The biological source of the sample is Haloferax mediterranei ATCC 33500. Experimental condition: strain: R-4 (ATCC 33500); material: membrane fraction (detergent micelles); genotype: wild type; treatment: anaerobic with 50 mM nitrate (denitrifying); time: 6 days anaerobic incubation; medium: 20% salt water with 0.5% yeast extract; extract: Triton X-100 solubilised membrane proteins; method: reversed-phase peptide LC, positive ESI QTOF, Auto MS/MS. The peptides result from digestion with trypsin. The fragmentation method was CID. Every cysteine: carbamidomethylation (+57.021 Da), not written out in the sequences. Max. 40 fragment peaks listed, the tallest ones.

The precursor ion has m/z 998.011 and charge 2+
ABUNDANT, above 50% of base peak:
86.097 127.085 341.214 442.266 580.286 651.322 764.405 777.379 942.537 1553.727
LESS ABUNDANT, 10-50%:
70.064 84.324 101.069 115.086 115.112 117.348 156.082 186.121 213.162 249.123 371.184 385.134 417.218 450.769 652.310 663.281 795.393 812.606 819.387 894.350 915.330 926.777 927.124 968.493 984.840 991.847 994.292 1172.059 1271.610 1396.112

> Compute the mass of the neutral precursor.
The expression (m/z − 1.00728) × 2 evaluates to 1994.007 Da.

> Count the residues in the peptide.
It has 17 residues.

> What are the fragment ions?
70.064 -> immonium P, 86.097 -> immonium L/I, 101.069 -> immonium Q, 213.162 -> b2+, 341.214 -> b3+, 417.218 -> y3+, 442.266 -> b4+, 580.286 -> y4+, 651.322 -> y5+, 764.405 -> y6+, 777.379 -> y13++, 819.387 -> y14-NH3++, 1271.610 -> y10+, 1553.727 -> y13+

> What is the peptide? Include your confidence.
VIQTPNAFCSILAYNQR
Probability correct: 99%
Other possibilities: none in contention